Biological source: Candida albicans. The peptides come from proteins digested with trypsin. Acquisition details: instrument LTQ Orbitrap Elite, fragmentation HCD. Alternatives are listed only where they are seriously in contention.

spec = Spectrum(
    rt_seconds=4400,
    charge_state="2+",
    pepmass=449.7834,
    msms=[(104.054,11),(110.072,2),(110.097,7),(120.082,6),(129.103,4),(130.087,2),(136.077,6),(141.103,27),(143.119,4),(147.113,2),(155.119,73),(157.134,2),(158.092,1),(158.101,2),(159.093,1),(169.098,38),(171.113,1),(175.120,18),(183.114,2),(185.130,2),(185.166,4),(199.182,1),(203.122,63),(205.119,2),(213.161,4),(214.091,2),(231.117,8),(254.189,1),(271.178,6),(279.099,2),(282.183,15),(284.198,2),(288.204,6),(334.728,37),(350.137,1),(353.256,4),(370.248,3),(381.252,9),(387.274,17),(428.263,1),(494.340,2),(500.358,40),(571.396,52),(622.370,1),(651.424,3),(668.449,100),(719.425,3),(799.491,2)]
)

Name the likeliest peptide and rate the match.
1) VMPAIVIR (0.99)

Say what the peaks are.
{"imm M": 104.054, "int(PA-CO)": 141.103, "int(AI-CO)": 157.134, "y1-NH3": 158.092, "int(PA)": 169.098, "y1": 175.120, "int(AI)": 185.130, "int(IV-CO)": 185.166, "a2": 203.122, "int(IV)": 213.161, "b2": 231.117, "y2-NH3": 271.178, "int(PAI)": 282.183, "int(AIV)": 284.198, "y2": 288.204, "y6 2+": 334.728, "y3-NH3": 370.248, "int(PAIV)": 381.252, "y3": 387.274, "int(PAIVI)": 494.340, "y4": 500.358, "y5": 571.396, "y6-NH3": 651.424, "y6": 668.449, "y7": 799.491}